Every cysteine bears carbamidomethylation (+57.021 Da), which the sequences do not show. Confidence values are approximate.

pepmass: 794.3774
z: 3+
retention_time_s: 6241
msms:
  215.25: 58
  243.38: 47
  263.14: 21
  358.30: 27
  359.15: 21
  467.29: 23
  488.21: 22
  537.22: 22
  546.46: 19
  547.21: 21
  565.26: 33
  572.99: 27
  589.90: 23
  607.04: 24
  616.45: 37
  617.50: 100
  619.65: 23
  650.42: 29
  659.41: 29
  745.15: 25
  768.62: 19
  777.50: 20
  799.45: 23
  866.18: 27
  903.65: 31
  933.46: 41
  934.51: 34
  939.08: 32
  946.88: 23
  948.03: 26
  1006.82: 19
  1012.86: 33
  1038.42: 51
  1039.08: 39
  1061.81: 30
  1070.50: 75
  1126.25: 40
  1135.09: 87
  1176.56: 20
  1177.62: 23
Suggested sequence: IEDM[Oxidation]AMM[Oxidation]THLNEPSVLYNLK (prob. 0.40) or IEDM[Oxidation]AM[Oxidation]MTHLNEPSVLYNLK (prob. 0.40) or IEDMAM[Oxidation]M[Oxidation]THLNEPSVLYNLK (prob. 0.15)
Observed mass: 2380.110 Da
Fragment assignments, assuming the first: {"537.22": "y4+", "650.42": "y5+", "933.46": "y8+", "467.29": "y8++", "1176.56": "y10+", "903.65": "y15++", "939.08": "y16++", "1012.86": "y17++", "1070.50": "y18++", "243.38": "b2+", "358.30": "b3+", "1061.81": "b18++", "215.25": "a2+"}

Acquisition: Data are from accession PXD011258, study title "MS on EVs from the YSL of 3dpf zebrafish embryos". The biological source of the sample is Danio rerio. The digest was prepared with trypsin. The measurements used LTQ Orbitrap as the mass spectrometer and HCD for fragmentation. Low-resolution MS/MS; allow 0.5 m/z on fragment masses.